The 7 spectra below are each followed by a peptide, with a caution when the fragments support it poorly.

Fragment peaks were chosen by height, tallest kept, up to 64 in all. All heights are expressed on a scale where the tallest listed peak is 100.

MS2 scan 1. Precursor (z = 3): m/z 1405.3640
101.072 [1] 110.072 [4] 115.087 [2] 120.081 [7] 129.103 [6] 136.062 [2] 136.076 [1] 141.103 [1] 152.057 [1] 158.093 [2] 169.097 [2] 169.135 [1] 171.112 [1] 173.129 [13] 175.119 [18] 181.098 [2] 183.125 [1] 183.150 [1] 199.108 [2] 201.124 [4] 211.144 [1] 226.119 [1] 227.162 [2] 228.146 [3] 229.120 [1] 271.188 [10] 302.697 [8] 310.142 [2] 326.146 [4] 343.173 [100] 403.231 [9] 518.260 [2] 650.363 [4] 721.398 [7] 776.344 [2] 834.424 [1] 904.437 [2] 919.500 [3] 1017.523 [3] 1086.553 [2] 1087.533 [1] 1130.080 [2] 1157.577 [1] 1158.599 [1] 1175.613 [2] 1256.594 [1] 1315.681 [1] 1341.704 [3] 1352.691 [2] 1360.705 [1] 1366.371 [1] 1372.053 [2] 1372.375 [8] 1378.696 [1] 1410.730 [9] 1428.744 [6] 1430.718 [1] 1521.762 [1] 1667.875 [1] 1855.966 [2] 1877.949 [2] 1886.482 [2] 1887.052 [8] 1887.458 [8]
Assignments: 175.119 -> y1 +R, 403.231 -> y3 +LD, 518.260 -> y4 +D, 776.344 -> y6 +EE, 904.437 -> y7 +K, 1017.523 -> y8 +I, 228.146 -> b2 +RA, 343.173 -> b3 +D, 650.363 -> b6 +PPI, 721.398 -> b7 +A, 919.500 -> b9 +PT, 1855.966 -> b18, 1352.691 -> b26^2, 158.093 -> y1-NH3, 1086.553 -> y9-H3PO4, 1157.577 -> y10-H3PO4, 1410.730 -> y13-H3PO4, 1130.080 -> y21-H3PO4^2, 1256.594 -> y23-NH3^2, 1886.482 -> y36-H3PO4^2, 326.146 -> b3-NH3, 1341.704 -> b13-H2O, 141.103 -> internal AP-CO, 169.097 -> internal AP, 171.112 -> internal VA, 173.129 -> internal IS-CO, 181.098 -> internal PT-H2O, 183.150 -> internal PI-CO, 199.108 -> internal PT, 201.124 -> internal IS, 211.144 -> internal PI, 226.119 -> internal PQ, 229.120 -> internal DL, 310.142 -> internal DPP, 101.072 -> immonium Q, 110.072 -> immonium H
First choice: RADPPIAPTPQNTPLNTAPISSHAQQPGVAS(ph)IKEEDLDR isolated at M+2 - medium

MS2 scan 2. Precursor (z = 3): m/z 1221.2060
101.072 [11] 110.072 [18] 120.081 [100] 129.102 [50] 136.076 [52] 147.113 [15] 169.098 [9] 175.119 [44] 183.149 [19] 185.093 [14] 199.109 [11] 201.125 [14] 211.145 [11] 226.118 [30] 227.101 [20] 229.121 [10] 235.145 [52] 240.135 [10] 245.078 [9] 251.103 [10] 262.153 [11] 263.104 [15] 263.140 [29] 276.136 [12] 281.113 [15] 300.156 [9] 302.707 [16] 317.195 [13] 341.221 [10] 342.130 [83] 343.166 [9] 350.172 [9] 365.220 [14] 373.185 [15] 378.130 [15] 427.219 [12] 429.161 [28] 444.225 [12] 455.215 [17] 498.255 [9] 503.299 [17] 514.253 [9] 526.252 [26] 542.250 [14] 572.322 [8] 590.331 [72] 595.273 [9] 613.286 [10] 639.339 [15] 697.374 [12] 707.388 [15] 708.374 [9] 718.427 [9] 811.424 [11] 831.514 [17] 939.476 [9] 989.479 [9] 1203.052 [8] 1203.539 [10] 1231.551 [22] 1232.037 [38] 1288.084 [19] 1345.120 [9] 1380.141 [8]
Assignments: 175.119 -> y1 +R, 317.195 -> y3 +AA, 503.299 -> y5 +SV, 697.374 -> y7 +GH, 811.424 -> y8 +N, 939.476 -> y9 +Q, 343.166 -> b3 +NDL, 101.072 -> immonium Q, 110.072 -> immonium H, 120.081 -> immonium F, 136.076 -> immonium Y
First choice: NDLMS(ph)HSTFSSGIMGNASPYTTNNLQNGHSVAAR isolated at M+2 - very low; alternatively NDLMSHS(ph)TFSSGIMGNASPYTTNNLQNGHSVAAR isolated at M+2 - very low; alternatively NDLMSHSTFSSGIMGNAS(ph)PYTTNNLQNGHSVAAR isolated at M+2 - very low; alternatively NDLMSHST(ph)FSSGIMGNASPYTTNNLQNGHSVAAR isolated at M+2 - very low
Localization is not certain.

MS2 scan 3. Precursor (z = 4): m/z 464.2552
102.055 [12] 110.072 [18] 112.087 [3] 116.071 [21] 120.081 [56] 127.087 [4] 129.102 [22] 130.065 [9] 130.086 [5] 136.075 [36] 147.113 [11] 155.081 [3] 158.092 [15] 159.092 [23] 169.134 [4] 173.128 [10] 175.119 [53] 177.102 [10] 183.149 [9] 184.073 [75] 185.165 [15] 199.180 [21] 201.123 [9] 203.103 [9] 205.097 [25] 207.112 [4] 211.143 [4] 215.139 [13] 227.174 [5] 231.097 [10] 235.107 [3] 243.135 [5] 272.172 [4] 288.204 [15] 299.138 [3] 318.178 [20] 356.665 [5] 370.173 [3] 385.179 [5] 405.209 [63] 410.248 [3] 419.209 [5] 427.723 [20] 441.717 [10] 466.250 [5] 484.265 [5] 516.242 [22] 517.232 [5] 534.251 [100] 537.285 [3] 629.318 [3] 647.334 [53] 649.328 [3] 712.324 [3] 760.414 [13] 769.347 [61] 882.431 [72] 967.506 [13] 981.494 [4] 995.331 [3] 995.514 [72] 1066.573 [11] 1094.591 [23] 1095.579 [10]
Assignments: 175.119 -> y1 +R, 318.178 -> y2 +E(me), 405.209 -> y3 +S, 534.251 -> y4 +E, 647.334 -> y5 +L, 760.414 -> y6 +L, 155.081 -> b2 +GP, 410.248 -> b4 +VR, 769.347 -> b7 +EDD, 385.179 -> b7^2, 882.431 -> b8 +I, 441.717 -> b8^2, 995.514 -> b9 +L, 1094.591 -> b10 +V, 158.092 -> y1-NH3, 516.242 -> y4-H2O, 517.232 -> y4-NH3, 629.318 -> y5-H2O, 127.087 -> a2, 199.180 -> internal IL-CO, 203.103 -> internal SE(me)-CO, 215.139 -> internal LE-CO, 227.174 -> internal IL, 231.097 -> internal SE(me), 243.135 -> internal LE, 712.324 -> internal PVREDD, 102.055 -> immonium E, 112.087 -> immonium R-NH3
First choice: GPVREDDILVLLESE(me)R - fairly high
Chemical formula: C80H136N22O28; Intensity explained: 58%

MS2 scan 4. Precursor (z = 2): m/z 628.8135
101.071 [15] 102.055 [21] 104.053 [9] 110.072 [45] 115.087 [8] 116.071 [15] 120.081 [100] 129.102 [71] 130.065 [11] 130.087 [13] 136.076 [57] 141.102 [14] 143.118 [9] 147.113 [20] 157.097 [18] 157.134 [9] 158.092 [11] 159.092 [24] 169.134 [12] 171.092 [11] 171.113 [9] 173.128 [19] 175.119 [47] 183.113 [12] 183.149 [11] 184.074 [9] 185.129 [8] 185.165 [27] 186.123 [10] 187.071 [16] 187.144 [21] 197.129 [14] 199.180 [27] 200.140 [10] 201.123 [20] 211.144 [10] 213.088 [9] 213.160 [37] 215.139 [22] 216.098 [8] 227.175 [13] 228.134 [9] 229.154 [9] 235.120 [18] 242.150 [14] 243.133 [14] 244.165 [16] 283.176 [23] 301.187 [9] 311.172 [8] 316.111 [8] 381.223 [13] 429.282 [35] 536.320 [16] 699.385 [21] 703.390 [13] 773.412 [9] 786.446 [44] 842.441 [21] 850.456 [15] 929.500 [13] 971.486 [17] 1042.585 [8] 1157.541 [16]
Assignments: 175.119 -> y1 +R, 536.320 -> y4 +TLF, 699.385 -> y5 +Y, 842.441 -> y6 +E(me), 971.486 -> y7 +E, 1157.541 -> y9 +GE, 157.097 -> b2 +VG, 158.092 -> y1-NH3, 129.102 -> a2, 102.055 -> immonium E, 120.081 -> immonium F, 136.076 -> immonium Y
First choice: VGEEE(me)YTLFR - fairly high
Chemical formula: C57H85N13O19; Intensity explained: 34%

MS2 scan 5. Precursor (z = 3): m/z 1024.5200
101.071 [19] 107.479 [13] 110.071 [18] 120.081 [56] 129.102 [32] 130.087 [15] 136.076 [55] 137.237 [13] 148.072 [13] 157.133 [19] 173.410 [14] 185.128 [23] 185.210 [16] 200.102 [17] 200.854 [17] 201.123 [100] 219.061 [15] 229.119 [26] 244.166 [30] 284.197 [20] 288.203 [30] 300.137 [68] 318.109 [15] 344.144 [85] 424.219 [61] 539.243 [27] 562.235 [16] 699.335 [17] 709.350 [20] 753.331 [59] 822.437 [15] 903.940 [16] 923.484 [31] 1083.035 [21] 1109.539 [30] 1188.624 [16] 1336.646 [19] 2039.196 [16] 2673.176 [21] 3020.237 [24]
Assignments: 424.219 -> y4, 539.243 -> y5 +D, 709.350 -> y7 +AV, 822.437 -> y8 +L, 923.484 -> y9 +T, 1109.539 -> y11 +GE, 229.119 -> b2 +DI, 344.144 -> b3 +D, 129.102 -> y1-H2O, 130.087 -> y1-NH3, 201.123 -> a2, 157.133 -> internal LA-CO, 185.128 -> internal LA, 200.102 -> internal AQ, 284.197 -> internal AVL, 101.071 -> immonium Q, 120.081 -> immonium F, 136.076 -> immonium Y
First choice: DIDM(ox)AQAVLALVSNQFINGETLAVDGGYK isolated at M+3 - medium; alternatively DIDM(ox)AQAVLALVSNQFIN(deam)GETLAVDGGYK isolated at M+2 - very low
Either deamidation, or the instrument picked a heavier isotope.

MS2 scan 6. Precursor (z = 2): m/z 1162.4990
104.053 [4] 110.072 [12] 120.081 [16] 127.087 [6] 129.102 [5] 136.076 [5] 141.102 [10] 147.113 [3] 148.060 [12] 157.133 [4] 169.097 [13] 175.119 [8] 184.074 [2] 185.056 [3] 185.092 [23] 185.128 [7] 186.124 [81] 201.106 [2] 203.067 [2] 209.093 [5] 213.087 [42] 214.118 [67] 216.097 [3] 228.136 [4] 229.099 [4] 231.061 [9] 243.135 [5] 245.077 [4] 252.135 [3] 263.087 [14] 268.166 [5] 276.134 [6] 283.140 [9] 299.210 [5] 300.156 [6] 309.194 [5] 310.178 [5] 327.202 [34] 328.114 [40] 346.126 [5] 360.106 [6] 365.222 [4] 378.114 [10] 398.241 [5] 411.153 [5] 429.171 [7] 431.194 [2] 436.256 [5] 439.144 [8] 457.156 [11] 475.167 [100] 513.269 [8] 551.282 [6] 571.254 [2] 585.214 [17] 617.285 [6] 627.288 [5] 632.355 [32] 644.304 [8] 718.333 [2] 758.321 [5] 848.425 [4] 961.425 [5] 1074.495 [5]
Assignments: 148.060 -> y1 +E, 263.087 -> y2 +D, 378.114 -> y3 +D, 475.167 -> y4 +P, 214.118 -> b2 +NV, 327.202 -> b3 +L, 398.241 -> b4 +A, 513.269 -> b5 +D, 644.304 -> b6 +M, 245.077 -> y2-H2O, 360.106 -> y3-H2O, 457.156 -> y4-H2O, 585.214 -> y5-H2O, 309.194 -> b3-H2O, 310.178 -> b3-NH3, 758.321 -> b7-NH3, 186.124 -> a2, 299.210 -> a3, 157.133 -> internal LA-CO, 185.092 -> internal PD-CO, 185.128 -> internal LA, 203.067 -> internal DD-CO, 213.087 -> internal PD, 231.061 -> internal DD, 276.134 -> internal FQ, 300.156 -> internal LAD, 328.114 -> internal PDD, 346.126 -> internal N(deam)ET, 431.194 -> internal LADM, 104.053 -> immonium M, 110.072 -> immonium H, 120.081 -> immonium F
First choice: NVLADMMLN(deam)ETHGFFQPDDE - low; alternatively NVLADMMLNETHGFFQPDDE isolated at M+1 - low
Either deamidation, or the instrument picked a heavier isotope.

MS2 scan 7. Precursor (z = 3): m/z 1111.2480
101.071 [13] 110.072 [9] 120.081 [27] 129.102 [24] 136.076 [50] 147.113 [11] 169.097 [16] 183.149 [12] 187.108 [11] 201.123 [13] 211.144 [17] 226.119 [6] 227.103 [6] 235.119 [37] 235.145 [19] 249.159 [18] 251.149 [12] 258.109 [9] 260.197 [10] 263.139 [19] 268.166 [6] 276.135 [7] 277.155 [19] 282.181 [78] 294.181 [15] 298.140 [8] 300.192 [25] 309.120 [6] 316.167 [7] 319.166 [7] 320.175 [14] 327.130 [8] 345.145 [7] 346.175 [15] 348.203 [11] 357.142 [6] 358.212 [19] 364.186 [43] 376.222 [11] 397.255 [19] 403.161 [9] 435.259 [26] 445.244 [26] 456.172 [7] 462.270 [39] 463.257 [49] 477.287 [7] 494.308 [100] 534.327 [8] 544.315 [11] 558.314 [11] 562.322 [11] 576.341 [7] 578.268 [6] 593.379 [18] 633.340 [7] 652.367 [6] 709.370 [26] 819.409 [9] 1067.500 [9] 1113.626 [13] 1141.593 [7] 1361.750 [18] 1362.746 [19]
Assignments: 147.113 -> y1 +K, 260.197 -> y2 +L, 397.255 -> y3 +H, 494.308 -> y4 +P, 593.379 -> y5 +V, 633.340 -> y11^2, 1362.746 -> y12 +P, 1141.593 -> y20^2, 187.108 -> b2 +VS, 300.192 -> b3 +L, 463.257 -> b4 +Y, 562.322 -> b5 +V, 129.102 -> y1-H2O, 477.287 -> y4-NH3, 169.097 -> b2-H2O, 282.181 -> b3-H2O, 445.244 -> b4-H2O, 544.315 -> b5-H2O, 435.259 -> a4, 534.327 -> a5, 183.149 -> internal PL-CO, 201.123 -> internal SL, 211.144 -> internal PL, 235.119 -> internal PH, 235.145 -> internal YV-CO, 249.159 -> internal LY-CO, 251.149 -> internal HL, 263.139 -> internal YV, 276.135 -> internal FQ, 277.155 -> internal LY, 346.175 -> internal SLY-H2O, 348.203 -> internal PHL, 358.212 -> internal PLF, 364.186 -> internal SLY, 376.222 -> internal LYV, 101.071 -> immonium Q, 110.072 -> immonium H, 120.081 -> immonium F, 136.076 -> immonium Y
First choice: VSLYVIDGTTPLFFQADTPSQQN(deam)TIVPHLK isolated at M+1 - low; alternatively VSLYVIDGTTPLFFQADTPSQQ(deam)NTIVPHLK isolated at M+1 - very low; alternatively VSLYVIDGTTPLFFQADTPSQ(deam)QNTIVPHLK isolated at M+1 - very low; alternatively VSLYVIDGTTPLFFQ(deam)ADTPSQQNTIVPHLK isolated at M+1 - very low

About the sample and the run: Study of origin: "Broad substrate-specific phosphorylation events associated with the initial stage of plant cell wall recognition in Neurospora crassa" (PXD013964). The origin of the sample is Neurospora crassa. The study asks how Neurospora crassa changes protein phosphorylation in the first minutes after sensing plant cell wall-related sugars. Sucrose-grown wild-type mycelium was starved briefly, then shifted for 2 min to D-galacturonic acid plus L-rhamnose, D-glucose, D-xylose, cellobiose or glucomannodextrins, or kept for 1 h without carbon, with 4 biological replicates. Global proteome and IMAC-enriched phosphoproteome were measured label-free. The digesting enzyme was trypsin. Spectra from Q Exactive.